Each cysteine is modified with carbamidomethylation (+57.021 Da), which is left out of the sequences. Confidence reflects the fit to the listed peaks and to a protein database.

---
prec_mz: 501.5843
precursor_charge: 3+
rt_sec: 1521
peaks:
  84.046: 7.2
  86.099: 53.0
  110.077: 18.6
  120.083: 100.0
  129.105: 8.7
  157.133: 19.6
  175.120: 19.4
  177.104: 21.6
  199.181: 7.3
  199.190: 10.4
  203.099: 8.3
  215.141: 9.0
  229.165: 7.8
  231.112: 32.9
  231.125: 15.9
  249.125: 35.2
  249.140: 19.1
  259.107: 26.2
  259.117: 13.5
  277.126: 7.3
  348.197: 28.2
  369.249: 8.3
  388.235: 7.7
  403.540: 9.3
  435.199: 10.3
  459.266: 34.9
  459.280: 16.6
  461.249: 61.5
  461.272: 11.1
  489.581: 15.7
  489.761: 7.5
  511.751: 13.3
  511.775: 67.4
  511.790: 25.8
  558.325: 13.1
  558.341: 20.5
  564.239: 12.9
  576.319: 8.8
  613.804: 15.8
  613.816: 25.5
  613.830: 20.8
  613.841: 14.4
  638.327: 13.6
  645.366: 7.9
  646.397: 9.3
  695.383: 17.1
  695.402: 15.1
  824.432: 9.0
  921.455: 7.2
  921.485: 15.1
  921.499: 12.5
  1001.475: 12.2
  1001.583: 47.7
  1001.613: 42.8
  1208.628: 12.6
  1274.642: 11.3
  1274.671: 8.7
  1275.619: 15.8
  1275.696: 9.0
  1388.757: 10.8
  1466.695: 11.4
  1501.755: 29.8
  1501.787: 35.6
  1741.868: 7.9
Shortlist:
1) EFGFTPEHVAAAAR | 99%
Chemical formula: C68H99N19O20 | Precursor mass error: -0.2 ppm | Cleavages seen: 9 of 13 | Precursor neutral mass: 1501.731 Da | Residues the ladder does not order: E1-F2, G3-F4
Peak annotations: 120.083 F immonium; 175.120 y1; 249.125 a2; 259.107 b2-H2O; 348.197 y7 2+; 388.235 y4; 459.266 y5; 461.249 y9 2+; 511.775 y10 2+; 558.341 y6; 564.239 b5-H2O; 613.816 y12 2+; 695.402 y7; 824.432 y8; 921.485 y9; 1208.628 y12-H2O

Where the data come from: Material from Streptomyces globisporus was analysed. Mycelium sonicated in ammonium bicarbonate, TCA/acetone precipitation, DTT reduction, iodoacetamide alkylation, trypsin/LysC digestion; microflow C18 LC (90 min gradient) on a TripleTOF 5600, positive ESI, data-dependent acquisition. The digestion used trypsin. Instrument of acquisition: TripleTOF 5600.